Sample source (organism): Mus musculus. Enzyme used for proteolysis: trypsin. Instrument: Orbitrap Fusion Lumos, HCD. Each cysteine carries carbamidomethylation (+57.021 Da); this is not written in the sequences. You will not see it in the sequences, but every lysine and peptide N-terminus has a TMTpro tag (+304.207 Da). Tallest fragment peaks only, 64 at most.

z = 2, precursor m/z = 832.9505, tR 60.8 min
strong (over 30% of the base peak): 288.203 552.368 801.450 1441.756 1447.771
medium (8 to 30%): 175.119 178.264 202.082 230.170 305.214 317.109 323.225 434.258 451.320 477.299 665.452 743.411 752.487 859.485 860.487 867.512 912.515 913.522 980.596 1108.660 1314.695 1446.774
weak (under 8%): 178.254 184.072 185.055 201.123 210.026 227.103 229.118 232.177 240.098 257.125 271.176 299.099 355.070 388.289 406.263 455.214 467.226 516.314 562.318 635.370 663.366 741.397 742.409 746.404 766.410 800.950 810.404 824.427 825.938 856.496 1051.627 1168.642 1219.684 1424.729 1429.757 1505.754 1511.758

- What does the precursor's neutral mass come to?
  Mass (neutral) 1663.886 Da, computed as (m/z − 1.00728) × 2.

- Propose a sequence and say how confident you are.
  EQTM[Oxidation]LPELDLR [99%]

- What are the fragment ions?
  - 175.119: y1
- 271.176: y2-NH3
- 288.203: y2
- 305.214: cleaved tag
- 406.263: a1
- 434.258: b1
- 455.214: int(PELD)
- 516.314: y4
- 562.318: b2
- 635.370: a3
- 663.366: b3
- 742.409: y6
- 746.404: b4-CH4SO
- 800.950: prec-CH4SO^2
- 810.404: b4
- 824.427: prec-NH3^2
- 859.485: b5-CH4SO
- 860.487: b5-CH4SO 13C

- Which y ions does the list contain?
  y1, y2, y4 and y6.

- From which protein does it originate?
  Titin (Ttn, A2ASS6), residues 22847 to 22857.